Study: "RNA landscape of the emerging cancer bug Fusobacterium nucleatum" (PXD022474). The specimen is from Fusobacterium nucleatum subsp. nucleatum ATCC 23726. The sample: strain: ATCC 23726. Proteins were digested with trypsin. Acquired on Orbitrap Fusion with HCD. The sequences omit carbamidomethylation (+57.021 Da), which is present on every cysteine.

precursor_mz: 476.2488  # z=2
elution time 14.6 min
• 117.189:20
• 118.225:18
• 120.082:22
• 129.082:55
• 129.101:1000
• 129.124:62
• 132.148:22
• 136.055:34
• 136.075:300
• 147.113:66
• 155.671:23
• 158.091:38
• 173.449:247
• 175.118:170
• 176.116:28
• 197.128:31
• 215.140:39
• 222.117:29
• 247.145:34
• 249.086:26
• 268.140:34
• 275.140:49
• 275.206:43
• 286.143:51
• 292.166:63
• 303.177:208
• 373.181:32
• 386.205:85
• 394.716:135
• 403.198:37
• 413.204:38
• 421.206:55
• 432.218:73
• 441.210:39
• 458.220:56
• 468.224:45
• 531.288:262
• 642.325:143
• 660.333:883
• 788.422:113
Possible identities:
1. YKEVEQR (secure)
Modified residues: none | Elemental formula: C41H66N12O14 | Precursor mass error: +0.9 ppm | Bonds covered: 6 of 6 | Protein: Peptidase, M23 family (HMPREF0397_0565, D5RBI0) | Location: 192-198 | Protein's organism: Fusobacterium nucleatum | Measured neutral mass: 950.483 Da | Order taken from the database: none
Marked peaks: 660.333 = y5; 136.075 = imm Y; 531.288 = y4; 303.177 = y2; 175.118 = y1; 642.325 = y5-H2O; 394.716 = y6^2; 788.422 = y6; 386.205 = y6-NH3^2; 432.218 = y3; 292.166 = b2; 421.206 = b3; 275.140 = b2-NH3; 158.091 = y1-NH3; 403.198 = b3-H2O